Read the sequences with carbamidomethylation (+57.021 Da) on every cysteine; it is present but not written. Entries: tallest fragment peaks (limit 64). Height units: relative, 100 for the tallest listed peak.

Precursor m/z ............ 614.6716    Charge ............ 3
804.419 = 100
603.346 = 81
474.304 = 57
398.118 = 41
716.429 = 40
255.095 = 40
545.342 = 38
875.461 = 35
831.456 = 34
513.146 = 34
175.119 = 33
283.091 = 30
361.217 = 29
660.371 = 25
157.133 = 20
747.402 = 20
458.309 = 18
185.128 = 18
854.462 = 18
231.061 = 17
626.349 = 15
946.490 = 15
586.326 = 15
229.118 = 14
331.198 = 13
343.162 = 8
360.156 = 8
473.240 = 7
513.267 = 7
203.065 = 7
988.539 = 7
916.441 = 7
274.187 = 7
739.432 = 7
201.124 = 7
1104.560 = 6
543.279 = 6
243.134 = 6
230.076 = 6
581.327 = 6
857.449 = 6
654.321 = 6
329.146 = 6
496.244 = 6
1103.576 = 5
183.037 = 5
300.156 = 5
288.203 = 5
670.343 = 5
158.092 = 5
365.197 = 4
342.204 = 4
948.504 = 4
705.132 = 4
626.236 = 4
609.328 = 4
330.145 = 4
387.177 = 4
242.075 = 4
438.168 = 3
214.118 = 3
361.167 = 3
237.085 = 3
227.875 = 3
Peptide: ALVNDLIDLAGSDSGLLR
Est. probability: 99%
PTMs: none; Theoretical neutral mass: 1840.9894 Da; Matched intensity: 42%; Backbone bonds with an ion: 13 of 17; Protein's organism: Bdellovibrio bacteriovorus; Neutral mass: 1840.993 Da; Order not shown by the fragments: A1-L2, V3-D5, G15-L16
Annotation: {"a2": 157.133, "y1-NH3": 158.092, "y1": 175.119, "b2": 185.128, "y2": 288.203, "internal-DLA": 300.156, "internal-VND": 329.146, "internal-DLI": 342.204, "internal-NDL": 343.162, "y7-H2O(2+)": 365.197, "y4": 458.309, "b5-NH3": 496.244, "b5": 513.267, "y11-H2O(2+)": 543.279, "y5": 545.342, "b6-NH3": 609.328, "b6": 626.349, "y6": 660.371, "b7": 739.432, "y7": 747.402, "y8": 804.419, "b8": 854.462, "y9-H2O": 857.449, "y9": 875.461, "y10": 988.539, "y11": 1103.576}

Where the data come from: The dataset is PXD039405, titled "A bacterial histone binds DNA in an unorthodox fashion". Sample details: organism: Bdellovibrio bacteriovorus; material: cells; extract: whole cell extract; method: Q Exactive, HCD, 120 min gradient. Cleavage enzyme: trypsin. Fragmented by HCD.